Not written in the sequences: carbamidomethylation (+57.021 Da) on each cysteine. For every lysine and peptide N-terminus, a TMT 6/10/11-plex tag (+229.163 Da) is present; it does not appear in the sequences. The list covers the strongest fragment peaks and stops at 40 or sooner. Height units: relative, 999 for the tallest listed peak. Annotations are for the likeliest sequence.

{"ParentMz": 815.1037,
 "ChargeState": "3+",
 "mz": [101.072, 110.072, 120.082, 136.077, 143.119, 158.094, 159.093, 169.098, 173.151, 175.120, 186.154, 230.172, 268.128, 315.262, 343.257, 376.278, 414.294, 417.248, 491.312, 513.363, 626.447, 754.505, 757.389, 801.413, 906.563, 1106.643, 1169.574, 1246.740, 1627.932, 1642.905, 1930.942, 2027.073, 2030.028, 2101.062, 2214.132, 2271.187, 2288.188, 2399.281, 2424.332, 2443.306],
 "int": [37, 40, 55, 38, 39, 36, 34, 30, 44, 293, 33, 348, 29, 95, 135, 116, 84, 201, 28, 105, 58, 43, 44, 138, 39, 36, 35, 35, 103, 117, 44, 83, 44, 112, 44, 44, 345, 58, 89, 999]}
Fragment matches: none made
Suggested sequence: not identified
Neutral mass: 2442.289 Da

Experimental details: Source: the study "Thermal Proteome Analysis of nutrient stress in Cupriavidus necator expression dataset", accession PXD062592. The sample was obtained from Cupriavidus necator H16. The proteins had been digested by trypsin. Source instrument: Q Exactive. Processing: isotope clusters collapsed and converted to charge 1; other peaks left as measured.